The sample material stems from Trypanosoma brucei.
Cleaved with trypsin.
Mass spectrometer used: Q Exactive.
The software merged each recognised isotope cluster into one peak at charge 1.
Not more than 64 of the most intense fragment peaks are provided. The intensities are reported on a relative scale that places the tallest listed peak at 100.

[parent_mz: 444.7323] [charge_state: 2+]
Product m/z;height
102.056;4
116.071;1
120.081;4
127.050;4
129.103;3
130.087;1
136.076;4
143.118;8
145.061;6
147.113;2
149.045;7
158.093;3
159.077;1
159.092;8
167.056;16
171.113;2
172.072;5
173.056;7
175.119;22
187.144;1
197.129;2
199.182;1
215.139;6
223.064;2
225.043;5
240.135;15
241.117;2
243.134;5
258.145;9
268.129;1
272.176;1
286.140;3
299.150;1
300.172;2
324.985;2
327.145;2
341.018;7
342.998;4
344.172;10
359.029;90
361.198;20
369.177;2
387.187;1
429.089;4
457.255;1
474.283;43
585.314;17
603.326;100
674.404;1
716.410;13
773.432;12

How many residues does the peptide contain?
7 residues in total.

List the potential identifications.
AVDELWR [0.95]

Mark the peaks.
E immonium	102.056
a2	143.118
y1-17	158.093
W immonium	159.092
b2	171.113
y1	175.119
internal-EL-28	215.139
internal-EL	243.134
a3	258.145
b3-18	268.129
internal-LW-28	272.176
b3	286.140
internal-LW	300.172
y2-17	344.172
y2	361.198
y3-17	457.255
y3	474.283
y4-18	585.314
y4	603.326